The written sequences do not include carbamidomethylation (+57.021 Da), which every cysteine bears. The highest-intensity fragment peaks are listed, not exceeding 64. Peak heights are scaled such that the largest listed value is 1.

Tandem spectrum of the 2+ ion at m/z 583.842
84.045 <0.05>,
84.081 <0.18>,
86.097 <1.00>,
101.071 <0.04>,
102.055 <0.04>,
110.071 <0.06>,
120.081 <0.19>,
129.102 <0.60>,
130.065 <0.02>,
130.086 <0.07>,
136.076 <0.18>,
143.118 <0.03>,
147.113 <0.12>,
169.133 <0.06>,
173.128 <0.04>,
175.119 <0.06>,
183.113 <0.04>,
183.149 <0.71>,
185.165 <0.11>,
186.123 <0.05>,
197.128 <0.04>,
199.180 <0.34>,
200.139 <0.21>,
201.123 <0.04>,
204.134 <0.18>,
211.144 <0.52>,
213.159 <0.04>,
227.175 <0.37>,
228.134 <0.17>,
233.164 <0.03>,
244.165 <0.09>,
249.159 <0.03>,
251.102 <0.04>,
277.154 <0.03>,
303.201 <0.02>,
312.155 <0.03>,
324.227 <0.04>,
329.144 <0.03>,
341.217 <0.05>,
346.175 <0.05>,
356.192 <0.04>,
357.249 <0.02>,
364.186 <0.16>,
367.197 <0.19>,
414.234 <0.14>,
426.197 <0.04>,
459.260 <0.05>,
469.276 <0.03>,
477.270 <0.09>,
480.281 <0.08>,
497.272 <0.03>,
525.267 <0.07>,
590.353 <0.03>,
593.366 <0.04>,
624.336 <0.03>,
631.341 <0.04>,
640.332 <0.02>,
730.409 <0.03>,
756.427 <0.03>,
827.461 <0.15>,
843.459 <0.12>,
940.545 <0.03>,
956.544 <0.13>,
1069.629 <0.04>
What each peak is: Imm-K-NH3 = 84.08; Imm-L/I = 86.10; y1-H2O = 129.10; y1-NH3 = 130.09; Imm-Y = 136.08; y1 = 147.11; internal IS-CO = 173.13; internal IS-H2O = 183.11; a2 = 183.15; y2-H2O = 186.12; internal LI-CO = 199.18; internal IS = 201.12; y2 = 204.13; b2 = 211.14; internal LI = 227.18; internal YL-CO = 249.16; internal SY = 251.10; internal YL = 277.15; b3 = 324.23; internal ISY-H2O = 346.18; internal ISY = 364.19; y3 = 367.20; internal LISY = 477.27; y4 = 480.28; y5 = 593.37; y6 = 756.43; y7 = 843.46; y8 = 956.54; y9 = 1069.63
Rank 1: PLISYLLYGK (high, 99%)
PTMs: none; Intensity explained: 72%; Cleavages seen: 9 of 9; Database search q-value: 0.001; Organism: Acetivibrio thermocellus

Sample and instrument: Conditions of this sample: organism: SEM1b microbial consortium (Ruminiclostridium thermocellum, Coprothermobacter proteolyticus, Methanothermobacter thermautotrophicus and others); material: cells from culture; medium: spruce cellulose medium; time: 18 h. Protein cleavage by trypsin. How were the spectra acquired? On Q Exactive, using HCD.